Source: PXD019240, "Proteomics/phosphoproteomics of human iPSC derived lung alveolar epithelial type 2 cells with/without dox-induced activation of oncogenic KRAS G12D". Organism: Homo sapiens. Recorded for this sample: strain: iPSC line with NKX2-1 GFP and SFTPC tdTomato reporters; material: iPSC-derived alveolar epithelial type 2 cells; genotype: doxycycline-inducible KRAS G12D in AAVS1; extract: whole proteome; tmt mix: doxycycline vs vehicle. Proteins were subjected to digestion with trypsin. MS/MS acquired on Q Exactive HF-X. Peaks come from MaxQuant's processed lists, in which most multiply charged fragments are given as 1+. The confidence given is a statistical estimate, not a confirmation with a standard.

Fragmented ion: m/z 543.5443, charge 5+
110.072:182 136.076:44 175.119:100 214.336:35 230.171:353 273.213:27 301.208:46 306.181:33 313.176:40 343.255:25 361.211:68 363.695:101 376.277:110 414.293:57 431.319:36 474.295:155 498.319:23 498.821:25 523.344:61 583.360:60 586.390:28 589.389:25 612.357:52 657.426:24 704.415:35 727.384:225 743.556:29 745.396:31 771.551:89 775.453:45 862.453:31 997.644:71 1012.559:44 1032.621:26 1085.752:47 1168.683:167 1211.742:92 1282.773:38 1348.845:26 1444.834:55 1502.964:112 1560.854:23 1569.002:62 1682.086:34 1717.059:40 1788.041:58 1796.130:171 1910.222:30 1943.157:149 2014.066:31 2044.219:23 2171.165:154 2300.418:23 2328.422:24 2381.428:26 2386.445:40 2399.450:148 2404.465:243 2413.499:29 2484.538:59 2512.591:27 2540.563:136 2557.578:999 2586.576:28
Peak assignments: 175.119 y1, 1032.621 y7, 1502.964 y9, 1717.059 y11, 1943.157 y13, 2300.418 y14, 2413.499 y15, 301.208 b1, 414.293 b2, 771.551 b3, 997.644 b5, 1211.742 b7, 1569.002 b8, 1682.086 b9, 1796.130 b10, 586.390 y3-NH3, 657.426 y4-NH3, 273.213 a1, 743.556 a3, 230.171 intact tag
Candidate sequences:
- (tmt)-ALK(tmt)PEVDK(tmt)LNIMAAK(tmt)R - 0.99
Modified residues: a TMT 6/10/11-plex tag on the N-terminus, a TMT 6/10/11-plex tag on K3, a TMT 6/10/11-plex tag on K8 and a TMT 6/10/11-plex tag on K15; Formula: C111[13C]16H221N27[15N]4O30S; Calculated monoisotopic mass: 2712.6860 Da; Precursor mass error: -0.3 ppm; Explained intensity: 29%; Backbone bonds with an ion: 9 of 15; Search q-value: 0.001; From protein: Catenin alpha-1 (CTNNA1, P35221); Position in protein: 179-194; Precursor neutral mass: 2712.685 Da; Order not shown by the fragments: P4-E5, V6-D7, I11-K15